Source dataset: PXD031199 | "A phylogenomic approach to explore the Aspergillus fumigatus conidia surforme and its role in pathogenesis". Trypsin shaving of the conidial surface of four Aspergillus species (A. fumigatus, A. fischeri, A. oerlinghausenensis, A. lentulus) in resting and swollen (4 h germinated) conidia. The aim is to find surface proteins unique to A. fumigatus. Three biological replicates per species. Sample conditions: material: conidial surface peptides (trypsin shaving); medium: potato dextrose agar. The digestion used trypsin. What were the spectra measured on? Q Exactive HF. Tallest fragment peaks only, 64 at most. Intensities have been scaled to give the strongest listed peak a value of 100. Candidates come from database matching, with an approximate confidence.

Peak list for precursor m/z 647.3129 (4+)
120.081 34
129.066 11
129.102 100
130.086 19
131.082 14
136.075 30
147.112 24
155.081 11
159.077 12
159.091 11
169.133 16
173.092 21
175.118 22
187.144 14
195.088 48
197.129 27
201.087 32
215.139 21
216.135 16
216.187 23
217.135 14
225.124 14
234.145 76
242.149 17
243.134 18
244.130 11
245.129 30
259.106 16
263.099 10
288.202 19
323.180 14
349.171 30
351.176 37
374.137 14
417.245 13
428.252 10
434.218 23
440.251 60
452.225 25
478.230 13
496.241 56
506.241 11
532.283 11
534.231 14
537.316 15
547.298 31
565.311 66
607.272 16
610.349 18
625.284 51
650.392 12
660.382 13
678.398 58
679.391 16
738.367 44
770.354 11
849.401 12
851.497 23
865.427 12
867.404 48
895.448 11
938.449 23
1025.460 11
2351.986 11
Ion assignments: 120.081: immonium F | 129.102: y1-H2O | 130.086: y1-NH3 | 131.082: int SA-CO | 147.112: y1 | 155.081: int GP | 159.077: int SA | 173.092: int AE-CO | 187.144: int TL-CO | 195.088: b2 | 197.129: int TL-H2O | 201.087: int AE | 215.139: int TL | 216.135: y2-H2O | 225.124: int EI-H2O | 234.145: y2 | 243.134: int EI | 323.180: a4 | 349.171: y3 | 351.176: b4 | 434.218: b5-H2O | 452.225: b5 | 478.230: y4-H2O | 496.241: y4 | 537.316: a6 | 547.298: b6-H2O | 565.311: b6 | 607.272: y5-H2O | 625.284: y5 | 660.382: b7-H2O | 678.398: b7 | 738.367: y6 | 849.401: y7-H2O | 867.404: y7 | 938.449: y8
Peptide call: HGGVTLIKGPSGNDGGNSAEIEFDSK [fairly confident]
PTMs: none; Molecular formula: C109H172N32O41; Calculated mass: 2585.2358 Da; Precursor mass error: -5.1 ppm; Matched intensity: 69%; Bond coverage: 13 of 25; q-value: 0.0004; Source protein: GPI anchored protein, putative (AFUB_066710, B0Y6F1); Position in protein: 497-522; Residues whose order the peaks leave open: H1-G2, G3-V4, K8-S18